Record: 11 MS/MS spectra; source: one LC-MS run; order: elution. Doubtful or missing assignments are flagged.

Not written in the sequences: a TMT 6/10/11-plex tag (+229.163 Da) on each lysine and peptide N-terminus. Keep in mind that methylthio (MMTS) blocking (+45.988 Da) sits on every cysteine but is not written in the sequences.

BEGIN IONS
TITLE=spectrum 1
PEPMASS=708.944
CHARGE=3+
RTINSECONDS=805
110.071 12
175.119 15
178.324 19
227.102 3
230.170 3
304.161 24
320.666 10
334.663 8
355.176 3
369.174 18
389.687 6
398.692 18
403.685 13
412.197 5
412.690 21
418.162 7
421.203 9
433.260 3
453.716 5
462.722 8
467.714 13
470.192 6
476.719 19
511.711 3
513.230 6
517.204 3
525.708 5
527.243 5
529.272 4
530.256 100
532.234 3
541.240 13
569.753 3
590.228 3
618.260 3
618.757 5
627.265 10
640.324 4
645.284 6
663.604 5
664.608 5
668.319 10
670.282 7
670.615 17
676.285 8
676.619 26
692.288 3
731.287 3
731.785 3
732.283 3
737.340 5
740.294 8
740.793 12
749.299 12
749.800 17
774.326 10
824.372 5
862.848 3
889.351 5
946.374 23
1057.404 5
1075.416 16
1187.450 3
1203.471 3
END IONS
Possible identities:
  EGDHS[+79.9663]SQEGDEDPEQ[+0.9840]R (fairly high)
Species: Mus musculus
Neutral mass: 2123.810 Da
Residues the ladder does not order: E1-H4, P13-E14
Marked peaks: H immonium 110.071, y1 175.119, int. PE 227.102, whole tag 230.170, y2 304.161, b4++ 334.663, b5-H3PO4++ 369.174, b6-H3PO4++ 412.690, b5++ 418.162, b7-H3PO4++ 476.719, y4-NH3 513.230, b7++ 525.708, y4 530.256, b8-H3PO4++ 541.240, b9-H3PO4++ 569.753, b8++ 590.228, a4 640.324, y5 645.284, b4 668.319, precursor-H3PO4+++ 676.285, b5-H3PO4 737.340, b12-H3PO4++ 749.299, b12-H3PO4++ iso1 749.800, y6 774.326, b6-H3PO4 824.372, y7 889.351, y8 946.374, y9-H2O 1057.404, y9 1075.416, y10 1203.471

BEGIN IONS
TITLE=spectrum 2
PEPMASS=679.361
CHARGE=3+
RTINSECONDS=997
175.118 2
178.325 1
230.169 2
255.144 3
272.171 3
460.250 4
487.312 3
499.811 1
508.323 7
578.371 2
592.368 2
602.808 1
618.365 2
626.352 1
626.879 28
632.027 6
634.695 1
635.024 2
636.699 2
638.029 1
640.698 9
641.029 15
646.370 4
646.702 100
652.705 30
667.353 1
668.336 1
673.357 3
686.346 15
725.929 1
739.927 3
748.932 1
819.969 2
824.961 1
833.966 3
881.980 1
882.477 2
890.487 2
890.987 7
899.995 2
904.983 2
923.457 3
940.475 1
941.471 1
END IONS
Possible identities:
  KGSGARPAS[+79.9663]PESTPR (fairly high)
Species: Mus musculus
Neutral mass: 2035.061 Da
Residues the ladder does not order: K1-R6, P7-A8, P10-E11, S12-T13
Marked peaks: y1 175.118, whole tag 230.169, y2-NH3 255.144, y2 272.171, y4 460.250, b6-NH3++ 499.811, b6++ 508.323, b8++ 592.368, b9-H3PO4++ 626.879, precursor-H3PO4+++ 646.702, b9-NH3++ 667.353, y6-H2O 668.336, precursor-H2O+++ 673.357, y6 686.346, b11-H3PO4++ 739.927, b13-H3PO4++ 833.966, y9-H3PO4 923.457

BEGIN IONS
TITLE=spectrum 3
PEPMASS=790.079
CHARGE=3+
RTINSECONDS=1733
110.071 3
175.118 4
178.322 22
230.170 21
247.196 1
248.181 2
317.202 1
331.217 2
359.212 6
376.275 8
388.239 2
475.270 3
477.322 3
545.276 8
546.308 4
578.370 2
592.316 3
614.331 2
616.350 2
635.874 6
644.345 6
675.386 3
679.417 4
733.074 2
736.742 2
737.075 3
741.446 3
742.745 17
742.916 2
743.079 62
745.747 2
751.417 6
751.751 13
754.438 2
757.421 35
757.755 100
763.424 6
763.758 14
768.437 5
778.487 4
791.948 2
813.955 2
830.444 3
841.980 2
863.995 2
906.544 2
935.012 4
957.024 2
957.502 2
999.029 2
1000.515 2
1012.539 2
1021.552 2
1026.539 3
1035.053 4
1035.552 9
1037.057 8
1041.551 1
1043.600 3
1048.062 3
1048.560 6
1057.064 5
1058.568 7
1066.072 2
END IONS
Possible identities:
  EGQ[+0.9840]VVS[+79.9663]TSARHQVTTTK (fairly high)
Species: Mus musculus
Neutral mass: 2367.215 Da
Residues the ladder does not order: G2-Q3, V5-S8, A9-R10
Marked peaks: H immonium 110.071, whole tag 230.170, a1 331.217, b1 359.212, y1 376.275, a2 388.239, y2 477.322, b3 545.276, y3 578.370, b10-H3PO4++ 614.331, a4 616.350, y9++ 635.874, b4 644.345, y4 679.417, precursor-H3PO4+++ 757.421, y5 778.487, y13-H3PO4++ 813.955, y6 906.544, b8-H3PO4 1000.515, y7 1043.600

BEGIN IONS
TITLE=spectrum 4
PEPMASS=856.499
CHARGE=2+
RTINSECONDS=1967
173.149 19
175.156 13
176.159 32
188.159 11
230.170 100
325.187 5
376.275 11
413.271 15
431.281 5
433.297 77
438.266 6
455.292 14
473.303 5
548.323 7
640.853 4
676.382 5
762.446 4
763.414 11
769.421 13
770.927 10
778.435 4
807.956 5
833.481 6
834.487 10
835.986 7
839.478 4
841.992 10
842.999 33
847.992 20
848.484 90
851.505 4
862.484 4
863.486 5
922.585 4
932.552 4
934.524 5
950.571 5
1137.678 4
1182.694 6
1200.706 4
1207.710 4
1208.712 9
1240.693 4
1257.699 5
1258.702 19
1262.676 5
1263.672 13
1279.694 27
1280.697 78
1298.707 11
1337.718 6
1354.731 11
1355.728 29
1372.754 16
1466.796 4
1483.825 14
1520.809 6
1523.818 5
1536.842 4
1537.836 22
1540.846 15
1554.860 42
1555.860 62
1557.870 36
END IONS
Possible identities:
  S[-18.0106]RPLNAVSQDGK (fairly high)
Neutral mass: 1710.983 Da
Residues the ladder does not order: S1-R2, P3-A6
Marked peaks: whole tag 230.170, y1 376.275, y2 433.297, b2-NH3 438.266, b2 455.292, y3 548.323, y4 676.382, b5-NH3 762.446, y5 763.414, b6-NH3 833.481, y6 862.484, b7-NH3 932.552, y10 1257.699, b10-NH3 1262.676, b10 1279.694

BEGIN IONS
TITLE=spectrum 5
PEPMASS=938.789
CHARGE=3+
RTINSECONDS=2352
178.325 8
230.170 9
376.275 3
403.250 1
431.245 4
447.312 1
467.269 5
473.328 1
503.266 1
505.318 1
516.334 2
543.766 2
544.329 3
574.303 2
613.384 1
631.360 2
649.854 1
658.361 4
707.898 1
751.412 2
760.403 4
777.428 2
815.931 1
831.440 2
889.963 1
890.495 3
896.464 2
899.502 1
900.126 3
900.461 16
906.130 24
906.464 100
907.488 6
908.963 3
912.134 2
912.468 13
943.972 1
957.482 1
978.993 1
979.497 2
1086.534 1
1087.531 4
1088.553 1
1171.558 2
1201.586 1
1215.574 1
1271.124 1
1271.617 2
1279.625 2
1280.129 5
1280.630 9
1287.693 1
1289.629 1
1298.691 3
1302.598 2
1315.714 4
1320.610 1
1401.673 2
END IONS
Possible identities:
  GGSISEAS[+79.9663]GEESVPLGDRGSQEK (high)
Species: Mus musculus
Neutral mass: 2813.345 Da
Residues the ladder does not order: G1-S3, G9-E10, P14-D17, G19-Q21
Marked peaks: whole tag 230.170, y1 376.275, a3 403.250, b3 431.245, y6++ 467.269, y2 505.318, a4 516.334, b4 544.329, b5 631.360, y10-NH3++ 649.854, y10++ 658.361, y11++ 707.898, y12++ 751.412, b6 760.403, y5 777.428, y13++ 815.931, b7 831.440, b8-H3PO4 900.461, precursor-H3PO4+++ 906.130, y15++ 908.963, b9-H3PO4 957.482, y17-H3PO4++ 978.993, y17-H3PO4++ iso1 979.497, b10-H3PO4 1086.534, y8-NH3 1088.553, b11-H3PO4 1215.574, y10-NH3 1298.691, b12-H3PO4 1302.598, y10 1315.714, b13-H3PO4 1401.673

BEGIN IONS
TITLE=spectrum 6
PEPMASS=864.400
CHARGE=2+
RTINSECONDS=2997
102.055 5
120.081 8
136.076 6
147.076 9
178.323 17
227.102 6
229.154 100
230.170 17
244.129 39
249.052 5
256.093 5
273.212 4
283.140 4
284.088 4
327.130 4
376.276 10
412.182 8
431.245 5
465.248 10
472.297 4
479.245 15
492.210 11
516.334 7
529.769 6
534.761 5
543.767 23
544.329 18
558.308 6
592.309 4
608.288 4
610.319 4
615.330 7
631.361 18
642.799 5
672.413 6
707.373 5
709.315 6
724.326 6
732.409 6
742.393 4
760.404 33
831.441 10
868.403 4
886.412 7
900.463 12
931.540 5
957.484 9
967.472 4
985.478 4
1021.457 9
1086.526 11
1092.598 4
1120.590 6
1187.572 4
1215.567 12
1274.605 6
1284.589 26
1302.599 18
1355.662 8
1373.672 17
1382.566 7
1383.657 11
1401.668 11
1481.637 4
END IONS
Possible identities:
  GGSISEAS[+79.9663]GEESVPL (high)
Species: Mus musculus
Neutral mass: 1726.785 Da
Cleavage: one end was not made by the enzyme
Residues the ladder does not order: G1-S3, S8-V13, P14-L15
Marked peaks: E immonium 102.055, y2 229.154, whole tag 230.170, b3 431.245, a4 516.334, b4 544.329, b5 631.361, a6 732.409, b6-H2O 742.393, b6 760.404, b7 831.441, b8-H3PO4 900.463, b9-H3PO4 957.484, b10-H3PO4 1086.526, b11-H3PO4 1215.567, b12-H3PO4 1302.599, b12-H2O 1382.566, b13-H3PO4 1401.668, b13-H2O 1481.637

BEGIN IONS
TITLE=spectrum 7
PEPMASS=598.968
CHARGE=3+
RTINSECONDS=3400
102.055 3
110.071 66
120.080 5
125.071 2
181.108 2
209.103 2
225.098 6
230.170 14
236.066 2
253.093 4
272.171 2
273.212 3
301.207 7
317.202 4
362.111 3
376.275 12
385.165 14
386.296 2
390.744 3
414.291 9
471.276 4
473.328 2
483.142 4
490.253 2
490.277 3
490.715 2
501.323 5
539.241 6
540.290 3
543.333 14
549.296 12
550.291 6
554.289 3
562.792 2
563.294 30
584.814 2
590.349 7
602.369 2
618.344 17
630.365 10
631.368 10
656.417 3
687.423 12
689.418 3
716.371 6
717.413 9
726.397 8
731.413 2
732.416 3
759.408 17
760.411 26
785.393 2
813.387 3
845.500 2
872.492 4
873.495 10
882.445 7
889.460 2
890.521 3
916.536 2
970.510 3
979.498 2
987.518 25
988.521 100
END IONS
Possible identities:
  SPGFVPPS[+79.9663]PEFAPR at M+1 (fairly high)
Neutral mass: 1793.882 Da (M+1 peak)
Residues the ladder does not order: P2-G3, P7-S8, P9-E10, F11-A12, P13-R14
Marked peaks: E immonium 102.055, F immonium 120.080, whole tag 230.170, y2 272.171, b1 317.202, b3 471.276, y9-H3PO4++ 490.253, y4 490.277, y8++ 490.715, y9++ 539.241, a4 590.349, b4 618.344, a5 689.418, y6 716.371, b5 717.413, y7-H3PO4 785.393, y8-H3PO4 882.445, y9-H3PO4 979.498

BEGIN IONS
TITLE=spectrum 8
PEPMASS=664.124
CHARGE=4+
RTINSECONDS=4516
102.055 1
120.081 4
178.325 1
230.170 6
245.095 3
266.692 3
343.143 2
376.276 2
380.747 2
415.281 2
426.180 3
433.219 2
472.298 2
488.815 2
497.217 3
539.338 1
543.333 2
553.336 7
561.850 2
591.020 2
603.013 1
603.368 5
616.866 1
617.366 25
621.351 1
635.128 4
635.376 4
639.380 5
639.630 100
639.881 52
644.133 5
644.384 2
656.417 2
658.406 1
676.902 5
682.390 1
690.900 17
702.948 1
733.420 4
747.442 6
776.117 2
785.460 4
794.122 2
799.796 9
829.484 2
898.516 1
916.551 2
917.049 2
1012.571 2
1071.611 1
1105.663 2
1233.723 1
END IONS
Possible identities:
  IKEFEGAVEFFT[+79.9663]RAIK at M+1 (medium)
Neutral mass: 2652.467 Da (M+1 peak)
Marked peaks: E immonium 102.055, F immonium 120.081, whole tag 230.170, y1 376.276, b3++ 415.281, b4++ 488.815, b5++ 553.336, b7++ 617.366, precursor-H3PO4++++ 639.380, precursor-H3PO4++++ iso1 639.630, precursor-H3PO4++++ iso2 639.881, b5 1105.663, b7 1233.723

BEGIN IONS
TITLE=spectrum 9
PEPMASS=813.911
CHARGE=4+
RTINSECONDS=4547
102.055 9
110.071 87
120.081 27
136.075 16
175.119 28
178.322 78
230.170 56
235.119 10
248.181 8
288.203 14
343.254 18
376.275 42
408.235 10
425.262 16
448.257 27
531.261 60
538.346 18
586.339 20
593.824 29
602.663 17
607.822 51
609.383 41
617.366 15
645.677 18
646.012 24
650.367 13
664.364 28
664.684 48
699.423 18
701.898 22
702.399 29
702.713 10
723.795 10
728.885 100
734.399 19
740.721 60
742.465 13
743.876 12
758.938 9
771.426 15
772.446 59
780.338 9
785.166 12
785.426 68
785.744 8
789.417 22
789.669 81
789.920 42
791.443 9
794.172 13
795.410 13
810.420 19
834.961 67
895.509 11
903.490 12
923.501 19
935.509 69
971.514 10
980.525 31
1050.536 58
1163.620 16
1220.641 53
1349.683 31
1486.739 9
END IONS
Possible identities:
  DGQ[+0.9840]PLS[+79.9663]LGPHIEIVHEGLDYYALHIR (fairly high)
Species: Mus musculus
Neutral mass: 3251.615 Da
Residues the ladder does not order: D1-Q3, P4-V14
Marked peaks: E immonium 102.055, H immonium 110.071, Y immonium 136.075, y1 175.119, whole tag 230.170, int. PH 235.119, y2 288.203, y3-NH3 408.235, y3 425.262, b3 531.261, y4 538.346, b10-H3PO4++ 607.822, y5 609.383, b11-H3PO4++ 664.364, b12-H3PO4++ 728.885, y12++ 743.876, y6 772.446, b13-H3PO4++ 785.426, precursor-H3PO4++++ 789.417, b6-H3PO4 810.420, b14-H3PO4++ 834.961, b15-H3PO4++ 903.490, b7-H3PO4 923.501, y7 935.509, b8-H3PO4 980.525, y8 1050.536, y9 1163.620, y10 1220.641, y11 1349.683, y12 1486.739

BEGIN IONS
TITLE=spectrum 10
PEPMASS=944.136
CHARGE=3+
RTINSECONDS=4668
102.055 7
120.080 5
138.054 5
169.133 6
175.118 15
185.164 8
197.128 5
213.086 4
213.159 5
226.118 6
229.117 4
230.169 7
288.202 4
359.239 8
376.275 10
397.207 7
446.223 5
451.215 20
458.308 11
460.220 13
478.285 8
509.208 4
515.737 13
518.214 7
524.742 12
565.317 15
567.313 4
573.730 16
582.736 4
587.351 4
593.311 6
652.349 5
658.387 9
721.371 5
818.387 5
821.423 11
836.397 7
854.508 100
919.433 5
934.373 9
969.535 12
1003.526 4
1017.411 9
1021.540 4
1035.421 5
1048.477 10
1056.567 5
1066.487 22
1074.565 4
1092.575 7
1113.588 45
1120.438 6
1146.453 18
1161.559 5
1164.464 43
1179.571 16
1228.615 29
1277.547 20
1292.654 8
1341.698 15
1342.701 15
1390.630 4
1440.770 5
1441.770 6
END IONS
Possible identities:
  TFSSS[+79.9663]DTELLVLN[+0.9840]GSDPVAEVAIR (fairly high)
Species: Mus musculus
Neutral mass: 2829.386 Da
Residues the ladder does not order: T1-F2, S5-D6, P17-V18
Marked peaks: E immonium 102.055, F immonium 120.080, int. PV-CO 169.133, y1 175.118, int. LV-CO 185.164, int. PV 197.128, int. DP 213.086, int. LV 213.159, int. LN[+0.9840] 229.117, whole tag 230.169, y2 288.202, y3 359.239, int. PVAE 397.207, y4 458.308, b2 478.285, b3 565.317, int. PVAEVA 567.313, y5 587.351, b4 652.349, y6 658.387, b5-H3PO4 721.371, b6-H3PO4 836.397, y8 854.508, b6 934.373, y9 969.535, b7-H2O 1017.411, b7 1035.421, y10 1056.567, b8-H3PO4 1066.487, y11 1113.588, b8-H2O 1146.453, b8 1164.464, b9-H3PO4 1179.571, y12 1228.615, b9 1277.547, b10-H3PO4 1292.654, y13 1341.698, y13 iso1 1342.701, b10 1390.630, y14 1440.770, y14 iso1 1441.770

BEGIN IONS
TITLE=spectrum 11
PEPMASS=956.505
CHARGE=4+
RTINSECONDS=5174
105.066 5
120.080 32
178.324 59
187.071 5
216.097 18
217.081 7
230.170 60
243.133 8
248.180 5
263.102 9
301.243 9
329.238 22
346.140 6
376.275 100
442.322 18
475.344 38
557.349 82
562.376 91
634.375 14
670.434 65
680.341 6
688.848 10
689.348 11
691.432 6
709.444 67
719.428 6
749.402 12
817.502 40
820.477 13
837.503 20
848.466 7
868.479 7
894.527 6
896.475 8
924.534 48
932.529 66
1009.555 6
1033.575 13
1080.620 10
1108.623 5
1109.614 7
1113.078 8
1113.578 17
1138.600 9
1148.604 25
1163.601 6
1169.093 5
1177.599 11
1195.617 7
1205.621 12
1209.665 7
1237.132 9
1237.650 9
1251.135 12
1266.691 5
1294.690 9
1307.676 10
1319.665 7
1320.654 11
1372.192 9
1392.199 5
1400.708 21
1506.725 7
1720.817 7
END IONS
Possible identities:
  VIDIFDTDGN[+0.9840]GEVDFKEFIEGVSQFSVK (fairly high)
Species: Mus musculus
Neutral mass: 3821.991 Da
Residues the ladder does not order: G11-E12, F15-K16
Marked peaks: F immonium 120.080, int. GE 187.071, int. SQ 216.097, int. DT 217.081, whole tag 230.170, int. IE 243.133, int. FD 263.102, a1 301.243, b1 329.238, y1 376.275, b2 442.322, y2 475.344, b3 557.349, y3 562.376, int. FKE 634.375, b4 670.434, y4-H2O 691.432, y4 709.444, int. VDFK 719.428, int. DFKE 749.402, b5 817.502, y5-NH3 820.477, y5 837.503, y6 924.534, b6 932.529, b7 1033.575, y8 1080.620, y15++ 1109.614, b16++ 1113.078, b16++ iso1 1113.578, b8 1148.604, b17++ 1177.599, b9 1205.621, y9 1209.665, b18++ 1251.135, b19++ 1307.676, b10 1320.654, b20++ 1372.192, b21-NH3++ 1392.199, b21++ 1400.708, b12 1506.725, b14 1720.817

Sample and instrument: The sample derives from Mus musculus. Recorded for this sample: strain: C57BL/6J; material: quadriceps muscle; extract: TiO2 phosphopeptide enrichment (acetyl-lysine flow-through); sex: female; mixed groups: young, aged, aged + Corylin, pooled reference. Cleaved with trypsin. Measurements were performed with Orbitrap Fusion Lumos as the instrument.